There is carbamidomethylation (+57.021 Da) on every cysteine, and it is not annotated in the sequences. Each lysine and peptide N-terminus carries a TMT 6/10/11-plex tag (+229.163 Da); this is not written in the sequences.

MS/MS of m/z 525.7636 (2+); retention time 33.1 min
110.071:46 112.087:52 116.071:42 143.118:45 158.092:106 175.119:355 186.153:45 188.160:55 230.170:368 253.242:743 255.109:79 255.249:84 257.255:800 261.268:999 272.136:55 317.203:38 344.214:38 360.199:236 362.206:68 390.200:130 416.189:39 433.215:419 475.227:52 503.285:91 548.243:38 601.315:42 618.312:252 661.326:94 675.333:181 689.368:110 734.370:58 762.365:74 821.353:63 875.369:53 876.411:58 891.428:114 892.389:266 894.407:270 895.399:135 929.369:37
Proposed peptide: CLDGSNR (very high)
Molecular formula: C38[13C]4H72N13[15N]O15S; Calculated monoisotopic mass: 1049.5127 Da; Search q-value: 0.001; Observed mass: 1049.513 Da; Order not shown by the fragments: none
What each peak is: y1 (175.119) | y4 (433.215) | y5 (548.243) | y6 (661.326) | b1 (390.200) | b2 (503.285) | b3 (618.312) | b4 (675.333) | b5 (762.365) | b6 (876.411) | y1-NH3 (158.092) | y2-NH3 (272.136) | y4-NH3 (416.189) | a1 (362.206) | a5 (734.370) | Imm-R-NH3 (112.087) | whole tag (230.170)

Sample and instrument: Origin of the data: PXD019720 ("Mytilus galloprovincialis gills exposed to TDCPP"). Sample: Mytilus galloprovincialis. Enzymatic digestion was performed using trypsin. Instrument = LTQ Orbitrap Elite.